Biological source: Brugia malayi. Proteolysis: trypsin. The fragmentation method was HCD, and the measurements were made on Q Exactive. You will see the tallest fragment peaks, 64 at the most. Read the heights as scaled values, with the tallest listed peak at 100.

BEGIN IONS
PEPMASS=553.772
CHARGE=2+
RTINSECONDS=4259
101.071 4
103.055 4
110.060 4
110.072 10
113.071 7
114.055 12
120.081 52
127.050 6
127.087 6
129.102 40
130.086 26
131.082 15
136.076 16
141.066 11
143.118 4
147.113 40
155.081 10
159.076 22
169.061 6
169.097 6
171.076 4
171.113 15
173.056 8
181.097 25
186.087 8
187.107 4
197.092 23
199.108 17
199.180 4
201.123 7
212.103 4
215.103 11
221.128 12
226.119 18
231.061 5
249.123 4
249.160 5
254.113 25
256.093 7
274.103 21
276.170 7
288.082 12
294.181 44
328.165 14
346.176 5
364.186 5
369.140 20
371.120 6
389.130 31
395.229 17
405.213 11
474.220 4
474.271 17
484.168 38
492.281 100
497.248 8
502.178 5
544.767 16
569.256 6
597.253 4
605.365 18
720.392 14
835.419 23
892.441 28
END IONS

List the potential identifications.
(+42.01)-ATGDDIPTFK
Probability correct: 99%

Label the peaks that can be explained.
* 114.055 = b1
* 120.081 = immonium F
* 129.102 = y1-H2O
* 130.086 = y1-NH3
* 131.082 = int TG-CO
* 141.066 = int TG-H2O
* 147.113 = y1
* 159.076 = int TG
* 171.113 = int PT-CO
* 173.056 = int GD
* 181.097 = int PT-H2O
* 187.107 = a2
* 197.092 = b2-H2O
* 199.108 = int PT
* 215.103 = b2
* 221.128 = int TF-CO
* 231.061 = int DD
* 249.123 = int TF
* 254.113 = b3-H2O
* 256.093 = int TGD-H2O
* 274.103 = int TGD
* 276.170 = y2-H2O
* 288.082 = int GDD
* 294.181 = y2
* 328.165 = int PTF-H2O
* 346.176 = int PTF
* 369.140 = b4-H2O
* 389.130 = int TGDD
* 395.229 = y3
* 474.271 = y4-H2O
* 484.168 = b5-H2O
* 492.281 = y4
* 497.248 = y9++
* 502.178 = b5
* 544.767 = precursor-H2O++
* 597.253 = b6-H2O
* 605.365 = y5
* 720.392 = y6
* 835.419 = y7
* 892.441 = y8

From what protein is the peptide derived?
GTP-binding nuclear protein Ran (Bm1_44725, P38542), residues 2 to 11.

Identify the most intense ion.
The ion observed at m/z 492.281 is y4. It represents the last 4 residues (PTFK), charge 1+.

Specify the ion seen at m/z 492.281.
The annotation at m/z 492.281 is y4, which stands for the last 4 residues (PTFK), charge 1+.